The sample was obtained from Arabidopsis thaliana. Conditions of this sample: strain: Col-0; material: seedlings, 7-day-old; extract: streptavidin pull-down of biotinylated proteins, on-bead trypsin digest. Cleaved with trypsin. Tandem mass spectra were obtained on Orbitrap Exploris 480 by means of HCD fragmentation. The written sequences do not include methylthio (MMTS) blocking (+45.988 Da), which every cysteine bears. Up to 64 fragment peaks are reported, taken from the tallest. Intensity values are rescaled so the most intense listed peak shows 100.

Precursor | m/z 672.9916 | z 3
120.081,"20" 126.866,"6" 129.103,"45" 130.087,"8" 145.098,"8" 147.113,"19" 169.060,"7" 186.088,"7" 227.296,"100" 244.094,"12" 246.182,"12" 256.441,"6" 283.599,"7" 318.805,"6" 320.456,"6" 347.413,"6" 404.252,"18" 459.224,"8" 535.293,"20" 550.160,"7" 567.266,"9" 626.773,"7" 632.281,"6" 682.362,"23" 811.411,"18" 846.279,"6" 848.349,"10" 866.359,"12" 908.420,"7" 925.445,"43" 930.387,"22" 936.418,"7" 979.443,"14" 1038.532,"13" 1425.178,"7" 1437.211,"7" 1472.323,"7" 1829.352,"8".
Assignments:
  147.113 y1 +K
  246.182 y2 +V
  404.252 y4 +SA
  535.293 y5 +M
  682.362 y6 +F
  811.411 y7 +E
  925.445 y8 +N
  1038.532 y9 +L
  866.359 b8
  979.443 b9 +L
  129.103 y1-H2O
  130.087 y1-NH3
  908.420 y8-NH3
  848.349 b8-H2O
  145.098 a2
  186.088 int GQ
  244.094 int NE
  120.081 F immonium
Plausible peptides: {"ATGQEYSELLNEFMSAVK": "firm"}
Mods: none; Elemental formula: C88H137N21O31S; Share of listed intensity explained: 56%; Bonds covered: 9 of 17; Precursor neutral mass: 2015.953 Da; Order not fixed by the main ion series: A1-E8, S15-A16